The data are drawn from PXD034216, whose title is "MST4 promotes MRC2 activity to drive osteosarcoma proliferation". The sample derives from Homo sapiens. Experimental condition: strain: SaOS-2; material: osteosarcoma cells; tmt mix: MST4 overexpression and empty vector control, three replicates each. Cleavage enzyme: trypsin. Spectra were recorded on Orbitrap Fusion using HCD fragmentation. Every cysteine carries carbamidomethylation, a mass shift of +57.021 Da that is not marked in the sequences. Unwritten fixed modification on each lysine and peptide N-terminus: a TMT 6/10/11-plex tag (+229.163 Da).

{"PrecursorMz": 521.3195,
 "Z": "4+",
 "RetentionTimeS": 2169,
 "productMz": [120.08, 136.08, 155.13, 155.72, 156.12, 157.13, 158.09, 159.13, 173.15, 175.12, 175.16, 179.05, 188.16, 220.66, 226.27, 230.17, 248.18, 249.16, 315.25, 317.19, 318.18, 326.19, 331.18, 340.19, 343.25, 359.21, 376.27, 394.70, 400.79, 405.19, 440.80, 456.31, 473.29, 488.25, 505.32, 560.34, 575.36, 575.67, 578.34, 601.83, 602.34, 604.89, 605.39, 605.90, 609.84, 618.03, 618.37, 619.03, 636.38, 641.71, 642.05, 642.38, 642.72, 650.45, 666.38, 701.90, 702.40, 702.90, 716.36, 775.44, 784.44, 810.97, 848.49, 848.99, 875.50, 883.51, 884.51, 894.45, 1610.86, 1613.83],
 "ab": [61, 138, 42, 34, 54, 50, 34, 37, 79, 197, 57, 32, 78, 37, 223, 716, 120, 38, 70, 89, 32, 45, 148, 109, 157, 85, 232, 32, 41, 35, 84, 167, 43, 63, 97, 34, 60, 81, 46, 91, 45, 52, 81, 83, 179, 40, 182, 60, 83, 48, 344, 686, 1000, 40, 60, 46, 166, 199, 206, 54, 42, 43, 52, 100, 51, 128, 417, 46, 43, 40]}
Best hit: EELDKEFKK
Conf.: 0.90
Competing matches: none found
Modified residues: only the fixed ones; Molecular formula: C84[13C]16H164N16[15N]4O26; Calculated mass: 2081.2544 Da; Precursor mass error: -2.6 ppm; Matched intensity: 22%; Protein: Protein LSM14 homolog B (LSM14B, Q9BX40); Protein's organism: Homo sapiens; Residues the ladder does not order: L3-D4, F7-K8
Fragment matches: 120.08 -> imm F, 230.17 -> intact tag, 359.21 -> b1, 376.27 -> y1, 440.80 -> y3(2+), 456.31 -> y5(3+), 488.25 -> b2, 505.32 -> y4(2+), 575.36 -> y8(3+), 601.83 -> b6(2+), 716.36 -> b4